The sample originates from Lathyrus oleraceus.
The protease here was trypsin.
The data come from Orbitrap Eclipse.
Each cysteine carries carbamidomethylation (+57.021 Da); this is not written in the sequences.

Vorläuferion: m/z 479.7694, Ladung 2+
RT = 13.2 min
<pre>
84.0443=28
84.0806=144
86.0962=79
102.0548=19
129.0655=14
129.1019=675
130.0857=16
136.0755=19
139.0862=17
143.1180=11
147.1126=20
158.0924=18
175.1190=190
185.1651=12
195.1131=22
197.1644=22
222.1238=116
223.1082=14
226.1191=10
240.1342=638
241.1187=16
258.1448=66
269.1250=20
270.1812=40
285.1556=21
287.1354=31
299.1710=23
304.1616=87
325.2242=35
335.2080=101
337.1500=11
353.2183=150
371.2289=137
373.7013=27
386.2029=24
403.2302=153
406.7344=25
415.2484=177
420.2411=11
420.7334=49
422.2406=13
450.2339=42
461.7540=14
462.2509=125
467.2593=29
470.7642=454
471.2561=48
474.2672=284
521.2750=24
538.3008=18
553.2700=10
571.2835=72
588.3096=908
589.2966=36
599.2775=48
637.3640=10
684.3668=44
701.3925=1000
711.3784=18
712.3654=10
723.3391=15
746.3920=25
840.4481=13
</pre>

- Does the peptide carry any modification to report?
  No reportable modification.

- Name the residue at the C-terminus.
  The residue is arginine (R).

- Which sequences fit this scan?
  EKINAVER
Confidence in the match: almost certain

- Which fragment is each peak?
  84.0443 (E-H2O immonium) | 84.0806 (K-NH3 immonium) | 86.0962 (L/I immonium) | 102.0548 (a1) | 158.0924 (y1-NH3) | 175.1190 (y1) | 240.1342 (b2-H2O) | 241.1187 (b2-NH3) | 258.1448 (b2) | 285.1556 (internal NAV) | 287.1354 (y2-NH3) | 299.1710 (internal INA) | 304.1616 (y2) | 353.2183 (b3-H2O) | 371.2289 (b3) | 386.2029 (y3-NH3) | 403.2302 (y3) | 406.7344 (y7-NH3++) | 415.2484 (y7++) | 467.2593 (b4-H2O) | 470.7642 (p-H2O++) | 471.2561 (p-NH3++) | 474.2672 (y4) | 538.3008 (b5-H2O) | 571.2835 (y5-NH3) | 588.3096 (y5) | 637.3640 (b6-H2O) | 684.3668 (y6-NH3) | 701.3925 (y6)

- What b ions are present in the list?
  b2 and b3.

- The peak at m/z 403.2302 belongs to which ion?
  At m/z 403.2302 the ion is y3, which denotes the last 3 residues (VER), charge 1+.